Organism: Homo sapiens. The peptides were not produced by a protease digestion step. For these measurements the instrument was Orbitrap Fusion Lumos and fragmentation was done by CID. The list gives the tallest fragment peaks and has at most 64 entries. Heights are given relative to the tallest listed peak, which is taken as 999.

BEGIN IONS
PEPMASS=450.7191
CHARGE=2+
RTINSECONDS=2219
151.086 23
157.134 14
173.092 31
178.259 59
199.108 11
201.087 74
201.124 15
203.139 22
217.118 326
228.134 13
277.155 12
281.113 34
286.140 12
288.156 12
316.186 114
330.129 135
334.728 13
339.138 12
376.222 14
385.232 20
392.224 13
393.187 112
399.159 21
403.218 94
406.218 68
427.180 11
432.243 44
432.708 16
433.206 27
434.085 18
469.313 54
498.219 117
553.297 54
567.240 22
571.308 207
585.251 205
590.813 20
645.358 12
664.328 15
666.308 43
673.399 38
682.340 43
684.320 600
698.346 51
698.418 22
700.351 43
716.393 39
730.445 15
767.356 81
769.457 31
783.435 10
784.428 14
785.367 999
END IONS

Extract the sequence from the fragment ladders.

Charge 2+ and m/z 450.7191 put the neutral mass of the precursor at 899.424 Da.

y ladder, starting at 19.018 for water plus a proton, read from the C-terminus:
y2 217.118: +198.100 = a gap, perhaps P + T
y3 316.186: +99.068 = V
y4 403.218: +87.032 = S
y6 571.308: +168.090 = a gap, perhaps A + P
y7 700.351: +129.043 = E
What remains between the final y ion and the whole peptide (MH+)? 200.08 = a gap, perhaps A + E, or C + P

Reading the b ions from the N-terminus, with a proton (1.007) as the start:
b2 201.087: +200.080 = a gap, perhaps A + E, or C + P
b3 330.129: +129.042 = E
b4 427.180: +97.051 = P
b5 498.219: +71.039 = A
b6 585.251: +87.032 = S
b7 684.320: +99.069 = V
b8 785.367: +101.047 = T
What remains between the final b ion and the whole peptide (MH+, less water)? 97.05 = P

Sequence with mass gaps: [200.080]EPASVTP.

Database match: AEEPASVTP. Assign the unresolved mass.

Gap 200.080 -> AE (200.080)
The peptide's calculated mass is 899.424 Da.

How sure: confident
Marked peaks: a2 at 173.092, y2-H2O at 199.108, b2 at 201.087, int VT at 201.124, y2 at 217.118, int SVT at 288.156, y3 at 316.186, b3 at 330.129, y4 at 403.218, b4 at 427.180, b5 at 498.219, y6-H2O at 553.297, b6-H2O at 567.240, y6 at 571.308, b6 at 585.251, b7-H2O at 666.308, y7-H2O at 682.340, b7 at 684.320, y7 at 700.351, b8-H2O at 767.356, b8 at 785.367
Another precursor seems to contribute: VAKAVTQAL, charge 2, m/z 450.78; its peaks: y2 at 203.139, y4 at 432.243, b5 at 469.313, b7 at 698.418, y7 at 730.445, b8 at 769.457